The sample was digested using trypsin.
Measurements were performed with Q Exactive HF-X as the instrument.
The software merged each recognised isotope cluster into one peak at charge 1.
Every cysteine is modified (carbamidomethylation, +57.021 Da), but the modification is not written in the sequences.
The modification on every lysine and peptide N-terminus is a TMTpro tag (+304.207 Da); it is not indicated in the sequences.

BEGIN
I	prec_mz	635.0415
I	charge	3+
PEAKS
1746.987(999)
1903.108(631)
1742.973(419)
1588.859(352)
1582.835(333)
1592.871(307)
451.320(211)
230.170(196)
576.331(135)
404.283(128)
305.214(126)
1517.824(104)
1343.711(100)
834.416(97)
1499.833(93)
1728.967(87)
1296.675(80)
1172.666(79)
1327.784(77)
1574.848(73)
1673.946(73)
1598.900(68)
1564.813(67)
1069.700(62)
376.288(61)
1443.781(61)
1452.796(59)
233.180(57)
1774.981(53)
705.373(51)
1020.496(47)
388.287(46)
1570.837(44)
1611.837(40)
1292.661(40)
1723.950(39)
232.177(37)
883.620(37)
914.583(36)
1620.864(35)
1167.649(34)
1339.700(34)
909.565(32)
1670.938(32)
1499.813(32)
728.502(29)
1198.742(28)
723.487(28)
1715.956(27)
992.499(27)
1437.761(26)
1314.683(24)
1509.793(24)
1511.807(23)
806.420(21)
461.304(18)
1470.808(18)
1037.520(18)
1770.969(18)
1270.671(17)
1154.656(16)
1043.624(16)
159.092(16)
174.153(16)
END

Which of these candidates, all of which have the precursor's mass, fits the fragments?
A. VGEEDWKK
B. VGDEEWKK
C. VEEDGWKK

Selected: B, VGDEEWKK. Totals of matched b and y ions: 9 for A, 13 for B and 8 for C.

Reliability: firm
Matched peaks: y1 451.320, y2 883.620, y3 1069.700, y4 1198.742, y5 1327.784, y7 1499.833, b1 404.283, b2 461.304, b3 576.331, b4 705.373, b5 834.416, b6 1020.496, b7 1452.796, a1 376.288, a5 806.420, a6 992.499, prec 1903.108, imm(W) 159.092, whole tag 305.214